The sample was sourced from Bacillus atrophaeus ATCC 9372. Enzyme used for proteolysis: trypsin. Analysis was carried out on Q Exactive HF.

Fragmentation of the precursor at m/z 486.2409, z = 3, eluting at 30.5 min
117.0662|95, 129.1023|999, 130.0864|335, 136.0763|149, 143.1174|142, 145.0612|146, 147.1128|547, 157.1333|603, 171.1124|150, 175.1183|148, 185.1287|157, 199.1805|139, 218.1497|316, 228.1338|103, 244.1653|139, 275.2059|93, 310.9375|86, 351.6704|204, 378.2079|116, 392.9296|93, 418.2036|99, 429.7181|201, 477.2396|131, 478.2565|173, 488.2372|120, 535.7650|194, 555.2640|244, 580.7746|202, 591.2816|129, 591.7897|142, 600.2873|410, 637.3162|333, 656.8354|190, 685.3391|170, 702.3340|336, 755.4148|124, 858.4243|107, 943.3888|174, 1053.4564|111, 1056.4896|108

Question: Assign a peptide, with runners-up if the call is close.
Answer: SGIEDERYTMKK
Assignment confidence: 0.99

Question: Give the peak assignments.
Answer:
m/z 147.1128: y1
m/z 275.2059: y2
m/z 478.2565: y7++
m/z 535.7650: y8++
m/z 600.2873: y9++
m/z 656.8354: y10++
m/z 685.3391: y11++
m/z 145.0612: b2
m/z 129.1023: y1-H2O
m/z 130.0864: y1-NH3
m/z 591.2816: y9-H2O++
m/z 117.0662: a2
m/z 136.0763: immonium Y

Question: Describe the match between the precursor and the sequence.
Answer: Error -1.3 ppm vs. calculated m/z 486.2415.

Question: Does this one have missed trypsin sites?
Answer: Cleavage was missed after R7 and K11, for a total of 2.